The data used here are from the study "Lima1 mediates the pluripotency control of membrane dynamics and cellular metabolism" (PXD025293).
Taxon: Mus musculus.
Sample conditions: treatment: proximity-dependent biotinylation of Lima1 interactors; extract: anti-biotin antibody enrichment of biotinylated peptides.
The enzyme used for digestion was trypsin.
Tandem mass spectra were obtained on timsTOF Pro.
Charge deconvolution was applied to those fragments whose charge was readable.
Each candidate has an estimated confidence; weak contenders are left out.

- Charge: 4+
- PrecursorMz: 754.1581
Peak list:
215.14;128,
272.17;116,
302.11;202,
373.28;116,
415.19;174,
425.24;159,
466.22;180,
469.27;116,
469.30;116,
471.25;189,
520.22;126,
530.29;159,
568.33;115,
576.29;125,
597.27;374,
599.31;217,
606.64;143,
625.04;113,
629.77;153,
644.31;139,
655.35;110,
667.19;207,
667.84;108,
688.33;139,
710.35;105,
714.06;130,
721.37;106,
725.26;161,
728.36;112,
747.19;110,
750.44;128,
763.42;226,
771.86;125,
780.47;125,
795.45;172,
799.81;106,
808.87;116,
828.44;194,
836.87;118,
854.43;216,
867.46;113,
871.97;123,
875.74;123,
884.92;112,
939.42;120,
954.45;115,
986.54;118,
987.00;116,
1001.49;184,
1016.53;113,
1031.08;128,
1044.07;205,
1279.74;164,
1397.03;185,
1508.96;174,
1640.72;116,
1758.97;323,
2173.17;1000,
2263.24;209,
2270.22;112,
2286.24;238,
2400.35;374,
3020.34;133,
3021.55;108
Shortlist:
#1 ELADWLISNNVVEHIFGPNLHIEIIK, probability 0.60
#2 something unlisted, probability 0.40
Peak labels:
2173.17	y19
597.27	b5-H2O
1758.97	y15
2286.24	y20
415.19	internal DWL
215.14	a2
986.54	y17++
373.28	y3
469.30	internal IEII
867.46	b15++
728.36	b6
710.35	b6-H2O